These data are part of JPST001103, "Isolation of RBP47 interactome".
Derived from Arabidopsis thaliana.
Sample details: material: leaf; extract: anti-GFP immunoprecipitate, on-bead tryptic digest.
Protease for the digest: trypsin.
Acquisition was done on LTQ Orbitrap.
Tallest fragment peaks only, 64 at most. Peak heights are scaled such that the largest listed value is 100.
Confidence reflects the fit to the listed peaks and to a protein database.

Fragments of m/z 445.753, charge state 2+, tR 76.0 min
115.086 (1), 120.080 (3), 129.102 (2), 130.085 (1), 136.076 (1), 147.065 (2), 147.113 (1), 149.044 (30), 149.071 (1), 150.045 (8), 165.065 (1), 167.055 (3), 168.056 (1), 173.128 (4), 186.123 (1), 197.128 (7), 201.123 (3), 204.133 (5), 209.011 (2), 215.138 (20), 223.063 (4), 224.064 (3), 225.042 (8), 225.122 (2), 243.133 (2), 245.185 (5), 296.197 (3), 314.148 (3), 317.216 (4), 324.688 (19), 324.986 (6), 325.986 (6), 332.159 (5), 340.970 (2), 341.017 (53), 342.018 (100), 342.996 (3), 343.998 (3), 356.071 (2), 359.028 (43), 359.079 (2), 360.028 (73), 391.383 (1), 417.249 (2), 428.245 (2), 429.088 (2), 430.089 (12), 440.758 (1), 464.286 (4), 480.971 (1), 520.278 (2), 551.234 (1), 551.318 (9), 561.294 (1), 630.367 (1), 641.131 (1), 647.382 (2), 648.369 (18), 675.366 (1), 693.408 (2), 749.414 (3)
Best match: ELPSFIGK
Estimated probability: 50%
Competing matches: EIPSFLGK 50%
Mass alone cannot separate the I and L versions.
Annotation, assuming the first:
120.080 → immonium F
129.102 → y(1)-H2O
130.085 → y(1)-NH3
147.113 → y(1)
186.123 → y(2)-H2O
204.133 → y(2)
215.138 → a(2)
225.122 → b(2)-H2O
243.133 → b(2)
317.216 → y(3)
324.688 → y(6)^2
464.286 → y(4)
551.318 → y(5)
630.367 → y(6)-H2O
648.369 → y(6)